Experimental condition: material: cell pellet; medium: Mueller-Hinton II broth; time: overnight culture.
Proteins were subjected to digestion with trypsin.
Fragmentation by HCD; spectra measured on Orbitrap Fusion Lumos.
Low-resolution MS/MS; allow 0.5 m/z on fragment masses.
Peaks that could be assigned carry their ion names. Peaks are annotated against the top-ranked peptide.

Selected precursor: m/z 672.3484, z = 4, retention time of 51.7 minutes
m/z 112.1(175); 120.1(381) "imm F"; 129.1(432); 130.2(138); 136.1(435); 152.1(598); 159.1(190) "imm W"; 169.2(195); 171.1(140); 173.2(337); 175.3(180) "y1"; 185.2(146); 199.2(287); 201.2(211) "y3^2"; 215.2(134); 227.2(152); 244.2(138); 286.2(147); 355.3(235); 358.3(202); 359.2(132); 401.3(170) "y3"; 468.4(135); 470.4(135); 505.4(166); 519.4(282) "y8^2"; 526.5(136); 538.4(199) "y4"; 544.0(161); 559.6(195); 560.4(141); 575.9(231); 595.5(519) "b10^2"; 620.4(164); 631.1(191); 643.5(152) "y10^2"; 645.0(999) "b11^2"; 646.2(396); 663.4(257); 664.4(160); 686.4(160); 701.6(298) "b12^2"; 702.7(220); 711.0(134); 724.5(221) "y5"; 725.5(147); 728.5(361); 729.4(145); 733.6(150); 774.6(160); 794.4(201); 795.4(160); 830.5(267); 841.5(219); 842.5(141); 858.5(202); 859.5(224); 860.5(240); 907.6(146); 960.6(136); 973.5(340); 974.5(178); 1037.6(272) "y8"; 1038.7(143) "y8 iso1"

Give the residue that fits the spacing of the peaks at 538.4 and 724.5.
A gap of 186.1 fits tryptophan (W), residue mass 186.1.

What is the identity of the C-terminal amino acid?
That is arginine (R).

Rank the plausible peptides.
MAHQHDRLEAVIFTPTDWHLLR
Confidence in the match: 99%

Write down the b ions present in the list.
b10, b11 and b12.

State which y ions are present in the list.
y1, y3, y4, y5, y8 and y10.

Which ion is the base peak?
What appears at m/z 645.0 is b11^2, namely the first 11 residues (MAHQHDRLEAV), charge 2+.

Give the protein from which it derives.
Universal stress protein E (uspE, P0AAC2), residues 115 to 136.